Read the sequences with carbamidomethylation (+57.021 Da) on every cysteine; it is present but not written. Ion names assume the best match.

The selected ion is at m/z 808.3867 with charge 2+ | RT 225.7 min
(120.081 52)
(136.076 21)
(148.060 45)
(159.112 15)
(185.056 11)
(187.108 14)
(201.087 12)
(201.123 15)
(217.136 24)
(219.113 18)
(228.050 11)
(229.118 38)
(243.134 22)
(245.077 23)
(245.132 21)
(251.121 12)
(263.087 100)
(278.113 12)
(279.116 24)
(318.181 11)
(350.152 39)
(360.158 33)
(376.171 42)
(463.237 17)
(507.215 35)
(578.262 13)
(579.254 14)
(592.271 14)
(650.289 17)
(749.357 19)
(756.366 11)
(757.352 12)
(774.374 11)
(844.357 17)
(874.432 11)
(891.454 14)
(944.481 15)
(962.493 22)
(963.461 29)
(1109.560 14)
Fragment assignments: 148.060: y1, 263.087: y2, 376.171: y3, 507.215: y4, 187.108: b2, 592.271: b5, 891.454: b8, 962.493: b9, 1109.560: b10, 245.077: y2-H2O, 774.374: b7-H2O, 874.432: b8-NH3, 944.481: b9-H2O, 159.112: a2, 201.123: internal-SL, 217.136: internal-ML-CO, 219.113: internal-AF, 229.118: internal-LD, 245.132: internal-ML, 251.121: internal-FM-CO, 278.113: internal-YN, 279.116: internal-FM, 318.181: internal-VAF, 350.152: internal-AFM, 360.158: internal-MLD, 463.237: internal-AFML, 120.081: Imm-F, 136.076: Imm-Y
Plausible peptides: {"SVYNQSLVAFMLDE": "99%"}
Modifications: none; Formula: C72H110N16O24S; Intensity explained: 79%; Cleavages seen: 8 of 13; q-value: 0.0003; Measured neutral mass: 1614.759 Da; Order taken from the database: S1-V2, Y3-Q5, S6-V8

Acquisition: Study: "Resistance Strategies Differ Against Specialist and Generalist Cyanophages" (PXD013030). Sample conditions: organism: Synechococcus; treatment: cyanophage infection. Protease for the digest: trypsin. Data were collected with HCD fragmentation on Q Exactive.